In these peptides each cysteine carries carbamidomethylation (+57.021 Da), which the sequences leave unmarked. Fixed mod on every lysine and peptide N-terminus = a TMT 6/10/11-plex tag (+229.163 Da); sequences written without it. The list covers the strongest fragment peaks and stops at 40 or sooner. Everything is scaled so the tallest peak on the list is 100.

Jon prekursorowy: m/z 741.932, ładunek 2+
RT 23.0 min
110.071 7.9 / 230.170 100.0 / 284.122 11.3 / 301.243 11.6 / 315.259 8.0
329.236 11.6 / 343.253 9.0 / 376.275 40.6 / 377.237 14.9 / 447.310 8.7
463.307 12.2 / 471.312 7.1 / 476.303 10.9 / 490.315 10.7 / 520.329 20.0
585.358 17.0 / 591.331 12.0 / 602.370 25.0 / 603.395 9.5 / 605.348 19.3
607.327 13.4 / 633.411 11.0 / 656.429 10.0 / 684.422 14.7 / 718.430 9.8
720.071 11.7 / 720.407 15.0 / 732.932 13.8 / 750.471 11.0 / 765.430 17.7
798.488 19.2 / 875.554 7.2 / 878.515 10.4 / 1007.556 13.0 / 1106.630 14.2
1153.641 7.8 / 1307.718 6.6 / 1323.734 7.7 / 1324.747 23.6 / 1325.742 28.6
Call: FVEIGSGTSK (firm)
Modifications: only the fixed ones; Matched intensity: 44%; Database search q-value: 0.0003; Protein: RISC-loading complex subunit TARBP2 (TARBP2, A0A8V1A0R4); Order taken from the database: G5-T8
Marked peaks: y1 at 376.275, y2 at 463.307, y6 at 765.430, y7 at 878.515, y8 at 1007.556, y9 at 1106.630, b1 at 377.237, b2 at 476.303, b3 at 605.348, b4 at 718.430, p-H2O(2+) at 732.932, whole tag at 230.170
Further peaks fit a co-eluting peptide: LQNVPVPEK [z=2] - b2 at 471.312, b3 at 585.358, y3 at 602.370, b4 at 684.422, y5 at 798.488

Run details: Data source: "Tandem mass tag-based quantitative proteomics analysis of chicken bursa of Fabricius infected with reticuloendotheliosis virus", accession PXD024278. The sample was sourced from Gallus gallus. Conditions of this sample: strain: specific-pathogen-free chicken; material: bursa of Fabricius; fraction: 5. The enzyme used for digestion was trypsin. Acquired on Q Exactive Plus with HCD.